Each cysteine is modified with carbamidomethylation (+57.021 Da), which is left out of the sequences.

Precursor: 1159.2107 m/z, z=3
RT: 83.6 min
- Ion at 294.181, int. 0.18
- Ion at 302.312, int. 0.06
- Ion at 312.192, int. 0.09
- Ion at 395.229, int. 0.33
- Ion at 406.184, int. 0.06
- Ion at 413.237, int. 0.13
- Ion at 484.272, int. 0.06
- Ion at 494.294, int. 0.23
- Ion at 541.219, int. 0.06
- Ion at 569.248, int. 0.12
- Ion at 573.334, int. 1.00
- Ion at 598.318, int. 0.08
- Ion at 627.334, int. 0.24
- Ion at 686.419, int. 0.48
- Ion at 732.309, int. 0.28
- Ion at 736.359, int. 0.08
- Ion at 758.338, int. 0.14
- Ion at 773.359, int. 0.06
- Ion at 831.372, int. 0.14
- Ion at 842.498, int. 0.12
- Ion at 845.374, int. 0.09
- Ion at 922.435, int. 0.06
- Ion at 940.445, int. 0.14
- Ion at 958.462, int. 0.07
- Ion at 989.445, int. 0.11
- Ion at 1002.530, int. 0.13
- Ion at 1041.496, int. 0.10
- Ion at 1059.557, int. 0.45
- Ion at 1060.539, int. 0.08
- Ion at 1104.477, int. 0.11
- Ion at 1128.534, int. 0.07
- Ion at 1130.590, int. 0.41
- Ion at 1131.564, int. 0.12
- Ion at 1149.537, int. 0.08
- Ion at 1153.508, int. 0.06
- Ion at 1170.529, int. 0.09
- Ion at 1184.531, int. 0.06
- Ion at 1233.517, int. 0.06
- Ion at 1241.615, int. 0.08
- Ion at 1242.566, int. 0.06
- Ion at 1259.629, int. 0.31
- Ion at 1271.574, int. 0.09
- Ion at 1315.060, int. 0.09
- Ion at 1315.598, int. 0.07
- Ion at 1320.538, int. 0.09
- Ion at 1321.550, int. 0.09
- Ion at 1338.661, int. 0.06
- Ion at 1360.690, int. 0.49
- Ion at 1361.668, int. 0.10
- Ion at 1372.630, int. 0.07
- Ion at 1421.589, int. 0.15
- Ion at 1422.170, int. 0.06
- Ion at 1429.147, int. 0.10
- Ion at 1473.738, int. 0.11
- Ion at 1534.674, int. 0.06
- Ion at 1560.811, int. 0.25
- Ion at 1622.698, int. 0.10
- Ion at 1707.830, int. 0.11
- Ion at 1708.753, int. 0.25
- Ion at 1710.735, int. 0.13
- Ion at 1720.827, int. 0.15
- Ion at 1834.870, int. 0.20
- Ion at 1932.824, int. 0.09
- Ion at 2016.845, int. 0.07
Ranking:
#1 (+26)-ATLTVDKSSSTVYM(ox)QLSSLTSEDSAVYYCAR [toss-up, 40%]
Precursor neutral mass: 3474.610 Da
Peak identities: 395.229 b4-H2O, 732.309 y5, 1708.753 y15, 627.334 b6, 494.294 b5-H2O, 294.181 b3-H2O, 1421.589 y12, 831.372 y6, 413.237 b4, 569.248 y4, 1104.477 y9, 989.445 y8, 1361.668 b13-H2O, 1321.550 y11 isotope, 1932.824 y17-NH3, 1320.538 y11, 312.192 b3, 406.184 y3, 1233.517 y10, 1534.674 y13

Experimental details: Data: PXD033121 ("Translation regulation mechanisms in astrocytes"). This one is from Mus musculus. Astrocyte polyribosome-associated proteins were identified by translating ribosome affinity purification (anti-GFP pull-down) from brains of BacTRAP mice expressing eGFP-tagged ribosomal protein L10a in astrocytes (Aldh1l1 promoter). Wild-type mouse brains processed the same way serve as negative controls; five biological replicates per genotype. Proteins were cut into peptides with trypsin. The instrument was Q Exactive HF, and the fragmentation method was HCD.